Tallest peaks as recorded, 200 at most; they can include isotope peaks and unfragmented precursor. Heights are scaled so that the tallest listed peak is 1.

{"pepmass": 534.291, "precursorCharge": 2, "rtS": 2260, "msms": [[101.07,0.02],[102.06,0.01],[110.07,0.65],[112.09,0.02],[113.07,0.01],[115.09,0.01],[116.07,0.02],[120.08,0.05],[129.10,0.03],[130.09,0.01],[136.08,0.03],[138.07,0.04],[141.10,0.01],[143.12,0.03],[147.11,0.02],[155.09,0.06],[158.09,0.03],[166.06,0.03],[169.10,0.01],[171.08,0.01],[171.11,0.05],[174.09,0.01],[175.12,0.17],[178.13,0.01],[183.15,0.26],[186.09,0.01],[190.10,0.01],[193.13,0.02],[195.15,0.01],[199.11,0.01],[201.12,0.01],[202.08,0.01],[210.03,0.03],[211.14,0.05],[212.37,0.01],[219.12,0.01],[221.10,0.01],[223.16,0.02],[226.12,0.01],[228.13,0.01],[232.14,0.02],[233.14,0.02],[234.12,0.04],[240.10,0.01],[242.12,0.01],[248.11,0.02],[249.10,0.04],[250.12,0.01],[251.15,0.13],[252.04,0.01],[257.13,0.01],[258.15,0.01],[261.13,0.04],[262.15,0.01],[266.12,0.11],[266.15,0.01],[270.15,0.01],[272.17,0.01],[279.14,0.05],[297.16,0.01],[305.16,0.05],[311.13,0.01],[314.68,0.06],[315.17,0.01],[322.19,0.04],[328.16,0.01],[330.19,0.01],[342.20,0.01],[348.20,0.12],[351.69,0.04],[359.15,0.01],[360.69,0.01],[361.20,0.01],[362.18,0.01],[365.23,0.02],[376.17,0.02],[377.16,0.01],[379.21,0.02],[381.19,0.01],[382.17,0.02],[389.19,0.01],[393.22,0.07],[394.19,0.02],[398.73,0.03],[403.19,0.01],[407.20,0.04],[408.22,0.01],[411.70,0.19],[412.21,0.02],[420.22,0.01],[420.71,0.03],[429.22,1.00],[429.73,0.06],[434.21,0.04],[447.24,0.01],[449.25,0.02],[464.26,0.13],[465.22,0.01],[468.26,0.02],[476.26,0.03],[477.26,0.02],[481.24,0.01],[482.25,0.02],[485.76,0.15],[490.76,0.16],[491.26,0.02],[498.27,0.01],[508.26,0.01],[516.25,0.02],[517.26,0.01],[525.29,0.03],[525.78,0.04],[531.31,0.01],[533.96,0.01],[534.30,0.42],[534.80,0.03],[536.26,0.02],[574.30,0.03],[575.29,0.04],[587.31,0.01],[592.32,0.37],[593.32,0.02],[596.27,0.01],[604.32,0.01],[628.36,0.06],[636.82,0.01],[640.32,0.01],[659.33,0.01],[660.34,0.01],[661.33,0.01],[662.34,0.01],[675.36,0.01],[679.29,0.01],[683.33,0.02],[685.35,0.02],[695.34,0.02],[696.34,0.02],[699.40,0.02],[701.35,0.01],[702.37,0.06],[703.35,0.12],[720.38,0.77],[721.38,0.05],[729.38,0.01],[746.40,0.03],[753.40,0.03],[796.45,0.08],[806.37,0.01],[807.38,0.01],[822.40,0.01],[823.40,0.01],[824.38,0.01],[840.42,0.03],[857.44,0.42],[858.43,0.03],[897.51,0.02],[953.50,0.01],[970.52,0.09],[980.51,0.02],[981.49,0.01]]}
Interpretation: PLHQQAAFR, probability 99%
Molecular formula: C48H74N16O12
Calculated mass: 1066.5672 Da
Matched intensity: 65%
Backbone bonds with an ion: 8 of 8
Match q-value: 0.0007
Source protein: Amino acid transporter heavy chain SLC3A1 (Slc3a1, Q91WV7)
Precursor neutral mass: 1066.567 Da
Fragment annotation: 429.22 y7²⁺ | 720.38 y6 | 110.07 immonium H | 857.44 y7 | 592.32 y5 | 183.15 a2 | 175.12 y1 | 485.76 y8²⁺ | 464.26 y4 | 251.15 internal-LH | 348.20 b3 | 703.35 y6-NH3 | 266.12 internal-HQ | 970.52 y8 | 393.22 y3 | 429.73 y7²⁺ M+1 | 120.08 immonium F | 721.38 y6 M+1 | 211.14 b2 | 305.16 y2-NH3 | 525.78 parent-NH3²⁺ | 575.29 y5-NH3 | 322.19 y2 | 858.43 y7 M+1 | 420.71 y7-NH3²⁺ | 158.09 y1-NH3 | 476.26 b4 | 840.42 y7-NH3 | 193.13 b2-H2O | 593.32 y5 M+1 | 223.16 internal-LH-CO | 379.21 internal-LHQ | 112.09 immonium R-NH3 | 394.19 internal-HQQ | 101.07 immonium Q | 675.36 b6 | 330.19 b3-H2O | 465.22 internal-HQQA | 257.13 internal-QQ | 360.69 y6²⁺ | 604.32 b5 | 361.20 y6²⁺ M+1 | 447.24 b8²⁺

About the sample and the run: Organism(s): Mus musculus. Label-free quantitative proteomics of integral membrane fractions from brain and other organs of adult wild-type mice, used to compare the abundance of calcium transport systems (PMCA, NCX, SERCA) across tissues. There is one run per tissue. Recorded for this sample: genotype: wild type; material: kidney; extract: integral membrane fraction (carbonate-extracted); time: adult. Protein cleavage by trypsin.